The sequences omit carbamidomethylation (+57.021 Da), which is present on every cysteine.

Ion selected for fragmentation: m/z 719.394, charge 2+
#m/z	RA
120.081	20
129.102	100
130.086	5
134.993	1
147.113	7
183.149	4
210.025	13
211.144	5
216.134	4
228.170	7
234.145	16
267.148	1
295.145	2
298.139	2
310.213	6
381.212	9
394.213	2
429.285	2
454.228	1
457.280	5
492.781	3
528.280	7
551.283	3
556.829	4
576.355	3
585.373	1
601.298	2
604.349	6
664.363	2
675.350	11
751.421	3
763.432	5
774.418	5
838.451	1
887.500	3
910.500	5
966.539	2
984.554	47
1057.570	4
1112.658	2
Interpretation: (pyro)-QDVKPLVFFFSK [almost certain, 99%]
Monoisotopic mass: 1436.7704 Da | Explained intensity: 93% | Cleavages seen: 9 of 11 | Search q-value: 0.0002 | Taxon: Trypanosoma cruzi | Order taken from the database: Q1-V3
Labelled peaks: 120.08 = imm F; 129.10 = y1-H2O; 130.09 = y1-NH3; 147.11 = y1; 183.15 = int(PL-CO); 211.14 = int(PL); 216.13 = y2-H2O; 228.17 = int(VK); 234.15 = y2; 267.15 = int(FF-CO); 295.15 = int(FF); 298.14 = a3; 310.21 = int(PLV); 381.21 = y3; 394.21 = int(VFF); 454.23 = b4; 457.28 = int(PLVF); 492.78 = y8 2+; 528.28 = y4; 551.28 = b5; 556.83 = y9 2+; 604.35 = int(PLVFF); 664.36 = b6; 675.35 = y5; 751.42 = int(PLVFFF); 763.43 = b7; 774.42 = y6; 887.50 = y7; 910.50 = b8; 966.54 = y8-H2O; 984.55 = y8; 1057.57 = b9; 1112.66 = y9

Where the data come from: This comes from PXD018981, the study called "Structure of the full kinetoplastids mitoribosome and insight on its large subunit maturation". Species listed for the study: Leishmania tarentolae and Trypanosoma cruzi cruzi. Protease for the digest: trypsin. Analysis was carried out on Q Exactive.